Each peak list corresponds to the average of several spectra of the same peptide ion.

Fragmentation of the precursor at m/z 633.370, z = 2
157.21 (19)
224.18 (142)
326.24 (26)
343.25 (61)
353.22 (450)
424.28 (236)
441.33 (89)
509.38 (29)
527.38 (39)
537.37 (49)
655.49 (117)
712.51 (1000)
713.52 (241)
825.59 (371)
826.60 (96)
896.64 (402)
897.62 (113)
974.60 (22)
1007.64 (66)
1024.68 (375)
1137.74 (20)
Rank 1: QLQAIGAGLAAPR (very high)
Elemental formula: C55H96N18O16; Explained intensity: 99%; Order not shown by the fragments: A7-G8, L9-A10, A11-R13
Peak assignments:
- y1-H2O, 157.21
- b2-H2O, 224.18
- y3-NH3, 326.24
- y3, 343.25
- b3-NH3, 353.22
- b4-NH3, 424.28
- b4, 441.33
- y5-H2O, 509.38
- y5, 527.38
- b5-NH3, 537.37
- y7, 655.49
- y8, 712.51
- y8 iso1, 713.52
- y9, 825.59
- y9 iso1, 826.60
- y10, 896.64
- y10 iso1, 897.62
- y11-NH3, 1007.64
- y11, 1024.68
- y12, 1137.74

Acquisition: Source species: Zea mays. These are HCD spectra. The fragment scans are low resolution (about ±0.5 m/z).